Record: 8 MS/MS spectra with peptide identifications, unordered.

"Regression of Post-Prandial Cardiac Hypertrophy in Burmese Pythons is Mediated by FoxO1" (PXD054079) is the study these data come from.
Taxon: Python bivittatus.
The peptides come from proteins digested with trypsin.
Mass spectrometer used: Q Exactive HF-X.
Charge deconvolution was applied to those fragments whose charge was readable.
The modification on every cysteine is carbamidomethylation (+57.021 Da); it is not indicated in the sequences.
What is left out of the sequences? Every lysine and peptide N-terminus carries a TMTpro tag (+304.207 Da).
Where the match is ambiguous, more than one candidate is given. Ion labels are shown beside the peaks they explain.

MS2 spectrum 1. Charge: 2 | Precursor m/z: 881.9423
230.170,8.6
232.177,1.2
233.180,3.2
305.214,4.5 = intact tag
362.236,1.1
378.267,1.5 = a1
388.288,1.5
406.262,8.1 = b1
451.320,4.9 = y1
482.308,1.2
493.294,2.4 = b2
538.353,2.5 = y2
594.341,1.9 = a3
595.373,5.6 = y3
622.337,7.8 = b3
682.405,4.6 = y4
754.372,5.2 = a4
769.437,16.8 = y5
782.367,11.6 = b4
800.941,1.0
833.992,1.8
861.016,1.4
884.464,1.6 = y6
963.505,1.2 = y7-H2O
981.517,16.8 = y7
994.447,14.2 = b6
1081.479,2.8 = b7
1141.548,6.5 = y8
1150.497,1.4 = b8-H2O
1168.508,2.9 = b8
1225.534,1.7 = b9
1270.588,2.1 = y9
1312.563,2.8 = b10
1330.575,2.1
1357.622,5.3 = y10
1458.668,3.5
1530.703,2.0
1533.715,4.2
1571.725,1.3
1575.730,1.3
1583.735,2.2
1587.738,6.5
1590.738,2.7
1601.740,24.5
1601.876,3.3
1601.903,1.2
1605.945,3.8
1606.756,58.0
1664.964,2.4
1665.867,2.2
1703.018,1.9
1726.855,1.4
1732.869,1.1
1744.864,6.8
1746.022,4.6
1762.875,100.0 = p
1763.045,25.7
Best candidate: TSECPDSSGSK
Posterior probability: 0.99
Also possible: none
Modifications: only the fixed ones; Elemental formula: C59[13C]14H121N15[15N]4O28S; Precursor mass error: +0.0 ppm; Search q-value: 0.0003

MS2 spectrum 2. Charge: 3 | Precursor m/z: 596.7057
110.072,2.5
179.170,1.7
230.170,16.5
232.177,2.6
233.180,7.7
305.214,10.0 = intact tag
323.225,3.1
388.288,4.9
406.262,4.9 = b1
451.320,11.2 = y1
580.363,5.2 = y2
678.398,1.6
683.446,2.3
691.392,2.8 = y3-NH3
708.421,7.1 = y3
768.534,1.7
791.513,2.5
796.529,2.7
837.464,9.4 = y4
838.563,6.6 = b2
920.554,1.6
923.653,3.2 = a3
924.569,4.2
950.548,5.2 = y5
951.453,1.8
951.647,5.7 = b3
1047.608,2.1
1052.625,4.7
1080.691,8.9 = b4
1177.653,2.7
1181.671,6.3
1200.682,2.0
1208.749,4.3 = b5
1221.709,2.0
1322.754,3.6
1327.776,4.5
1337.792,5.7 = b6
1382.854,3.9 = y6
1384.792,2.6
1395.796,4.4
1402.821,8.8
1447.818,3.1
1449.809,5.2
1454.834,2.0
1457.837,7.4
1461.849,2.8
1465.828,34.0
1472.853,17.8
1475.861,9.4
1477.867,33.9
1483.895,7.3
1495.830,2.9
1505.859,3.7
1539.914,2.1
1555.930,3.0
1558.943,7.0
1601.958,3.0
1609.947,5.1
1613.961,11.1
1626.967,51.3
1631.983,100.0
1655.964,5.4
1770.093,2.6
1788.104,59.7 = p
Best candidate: TKIEQEK
Posterior probability: 0.90
Also possible: none
Modifications: only the fixed ones; Elemental formula: C61[13C]21H141N13[15N]6O23; Precursor mass error: -1.2 ppm; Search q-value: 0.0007

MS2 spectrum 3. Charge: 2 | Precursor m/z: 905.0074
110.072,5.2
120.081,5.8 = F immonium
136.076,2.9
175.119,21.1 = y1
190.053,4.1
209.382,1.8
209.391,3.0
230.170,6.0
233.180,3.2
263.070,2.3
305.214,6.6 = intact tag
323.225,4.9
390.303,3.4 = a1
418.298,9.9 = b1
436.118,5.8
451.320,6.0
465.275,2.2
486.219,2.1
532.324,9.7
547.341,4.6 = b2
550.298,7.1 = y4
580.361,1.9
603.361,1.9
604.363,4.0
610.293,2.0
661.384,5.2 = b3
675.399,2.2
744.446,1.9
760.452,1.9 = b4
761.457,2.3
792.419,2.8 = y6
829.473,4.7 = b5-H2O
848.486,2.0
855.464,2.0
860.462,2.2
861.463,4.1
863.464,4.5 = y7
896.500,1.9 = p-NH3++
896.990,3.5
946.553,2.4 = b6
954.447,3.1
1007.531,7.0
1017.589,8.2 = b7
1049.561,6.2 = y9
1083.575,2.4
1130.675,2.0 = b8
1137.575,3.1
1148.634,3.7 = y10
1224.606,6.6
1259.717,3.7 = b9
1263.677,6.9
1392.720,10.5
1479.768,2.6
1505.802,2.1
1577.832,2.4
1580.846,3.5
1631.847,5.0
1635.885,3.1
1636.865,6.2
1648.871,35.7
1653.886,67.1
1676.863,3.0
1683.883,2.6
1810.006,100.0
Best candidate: LENVSVALEFLDR
Posterior probability: 0.99
Also possible: none
Modifications: only the fixed ones; Elemental formula: C75[13C]7H134N18[15N]2O25; Precursor mass error: -0.1 ppm; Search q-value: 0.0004

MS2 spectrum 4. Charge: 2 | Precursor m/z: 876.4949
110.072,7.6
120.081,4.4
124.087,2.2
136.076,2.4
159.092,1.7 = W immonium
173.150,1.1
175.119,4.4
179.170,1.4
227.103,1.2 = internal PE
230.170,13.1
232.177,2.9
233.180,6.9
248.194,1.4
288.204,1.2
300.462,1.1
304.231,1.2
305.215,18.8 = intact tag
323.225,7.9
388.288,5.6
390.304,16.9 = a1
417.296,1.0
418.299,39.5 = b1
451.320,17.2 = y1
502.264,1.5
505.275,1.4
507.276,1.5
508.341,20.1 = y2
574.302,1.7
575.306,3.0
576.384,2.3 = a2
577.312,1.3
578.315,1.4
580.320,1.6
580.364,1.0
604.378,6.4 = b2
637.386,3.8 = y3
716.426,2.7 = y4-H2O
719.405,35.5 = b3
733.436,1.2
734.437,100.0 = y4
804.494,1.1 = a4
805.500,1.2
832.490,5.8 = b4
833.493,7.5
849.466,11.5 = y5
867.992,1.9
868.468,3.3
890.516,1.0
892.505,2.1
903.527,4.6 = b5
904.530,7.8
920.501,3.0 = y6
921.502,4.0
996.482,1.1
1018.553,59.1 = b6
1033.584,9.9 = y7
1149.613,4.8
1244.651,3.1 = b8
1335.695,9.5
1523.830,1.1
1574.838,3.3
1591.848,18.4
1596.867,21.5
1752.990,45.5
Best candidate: IWDLADPEGK
Posterior probability: 0.99
Also possible: none
Modifications: only the fixed ones; Elemental formula: C68[13C]14H128N14[15N]4O23; Precursor mass error: +0.1 ppm; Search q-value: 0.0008

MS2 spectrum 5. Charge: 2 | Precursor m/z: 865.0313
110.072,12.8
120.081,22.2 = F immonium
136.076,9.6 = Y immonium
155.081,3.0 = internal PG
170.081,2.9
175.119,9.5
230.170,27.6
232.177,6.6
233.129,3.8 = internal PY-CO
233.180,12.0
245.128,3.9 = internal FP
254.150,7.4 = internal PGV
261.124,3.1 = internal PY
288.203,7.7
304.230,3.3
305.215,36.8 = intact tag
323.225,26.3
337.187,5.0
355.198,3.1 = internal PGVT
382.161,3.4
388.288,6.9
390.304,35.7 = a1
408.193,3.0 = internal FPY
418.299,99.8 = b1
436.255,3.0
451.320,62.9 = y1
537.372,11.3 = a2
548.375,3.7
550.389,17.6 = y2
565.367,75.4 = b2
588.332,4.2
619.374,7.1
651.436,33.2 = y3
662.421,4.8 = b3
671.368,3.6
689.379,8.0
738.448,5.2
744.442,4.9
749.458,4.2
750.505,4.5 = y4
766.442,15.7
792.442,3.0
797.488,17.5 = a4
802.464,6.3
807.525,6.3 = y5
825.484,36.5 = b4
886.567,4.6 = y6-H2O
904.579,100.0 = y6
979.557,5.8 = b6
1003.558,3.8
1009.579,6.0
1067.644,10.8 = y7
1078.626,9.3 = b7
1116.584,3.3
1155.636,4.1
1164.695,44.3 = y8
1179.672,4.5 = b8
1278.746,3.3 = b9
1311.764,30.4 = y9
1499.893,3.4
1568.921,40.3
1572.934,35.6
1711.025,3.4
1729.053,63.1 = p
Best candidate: IFPYPGVTVK
Posterior probability: 0.99
Also possible: none
Modifications: only the fixed ones; Elemental formula: C72[13C]14H135N13[15N]4O19; Precursor mass error: +0.5 ppm; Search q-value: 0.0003

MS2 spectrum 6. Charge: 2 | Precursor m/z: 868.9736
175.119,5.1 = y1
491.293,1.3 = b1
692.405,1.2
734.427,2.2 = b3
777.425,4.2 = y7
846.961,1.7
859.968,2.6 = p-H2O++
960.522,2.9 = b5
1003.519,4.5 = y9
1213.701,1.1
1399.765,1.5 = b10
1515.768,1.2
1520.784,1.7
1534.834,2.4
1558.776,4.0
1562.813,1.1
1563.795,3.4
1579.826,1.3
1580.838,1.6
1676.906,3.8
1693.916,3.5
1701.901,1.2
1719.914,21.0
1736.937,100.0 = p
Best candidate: WSRPEAPITGYR
Posterior probability: 0.90
Also possible: none
Modifications: only the fixed ones; Elemental formula: C73[13C]7H122N20[15N]2O21; Precursor mass error: -0.2 ppm; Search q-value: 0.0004

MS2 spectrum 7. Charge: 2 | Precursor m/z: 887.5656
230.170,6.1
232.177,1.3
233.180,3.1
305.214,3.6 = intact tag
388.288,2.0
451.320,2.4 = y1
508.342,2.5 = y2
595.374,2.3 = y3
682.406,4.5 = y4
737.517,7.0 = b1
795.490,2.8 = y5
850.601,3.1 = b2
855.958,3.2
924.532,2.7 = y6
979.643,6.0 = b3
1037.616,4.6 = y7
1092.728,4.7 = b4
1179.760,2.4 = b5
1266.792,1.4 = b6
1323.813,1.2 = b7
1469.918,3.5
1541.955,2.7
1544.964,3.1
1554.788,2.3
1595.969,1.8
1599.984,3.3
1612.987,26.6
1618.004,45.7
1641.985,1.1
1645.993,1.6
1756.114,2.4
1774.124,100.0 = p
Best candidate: KLEISSGK
Posterior probability: 0.99
Also possible: none
Modifications: only the fixed ones; Elemental formula: C61[13C]21H143N13[15N]6O22; Precursor mass error: -0.9 ppm; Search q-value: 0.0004

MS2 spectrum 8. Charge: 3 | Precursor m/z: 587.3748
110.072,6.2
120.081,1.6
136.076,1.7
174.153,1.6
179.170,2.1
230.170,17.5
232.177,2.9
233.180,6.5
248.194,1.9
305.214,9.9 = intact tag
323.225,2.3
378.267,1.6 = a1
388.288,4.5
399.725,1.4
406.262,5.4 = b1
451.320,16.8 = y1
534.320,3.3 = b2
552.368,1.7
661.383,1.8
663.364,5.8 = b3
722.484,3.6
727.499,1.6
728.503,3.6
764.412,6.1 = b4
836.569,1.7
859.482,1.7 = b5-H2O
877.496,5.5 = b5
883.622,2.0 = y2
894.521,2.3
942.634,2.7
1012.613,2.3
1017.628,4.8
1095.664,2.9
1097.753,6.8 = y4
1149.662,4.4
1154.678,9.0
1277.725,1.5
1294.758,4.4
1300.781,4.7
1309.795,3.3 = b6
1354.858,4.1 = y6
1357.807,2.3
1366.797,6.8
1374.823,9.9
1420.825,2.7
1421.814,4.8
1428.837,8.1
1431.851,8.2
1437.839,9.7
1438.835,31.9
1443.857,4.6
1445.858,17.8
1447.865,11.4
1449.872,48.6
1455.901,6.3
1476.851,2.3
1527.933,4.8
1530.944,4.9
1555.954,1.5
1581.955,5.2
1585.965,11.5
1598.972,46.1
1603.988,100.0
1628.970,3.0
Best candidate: TQETLKK
Posterior probability: 0.90
Also possible: none
Modifications: only the fixed ones; Elemental formula: C60[13C]21H141N13[15N]6O22; Precursor mass error: +0.0 ppm; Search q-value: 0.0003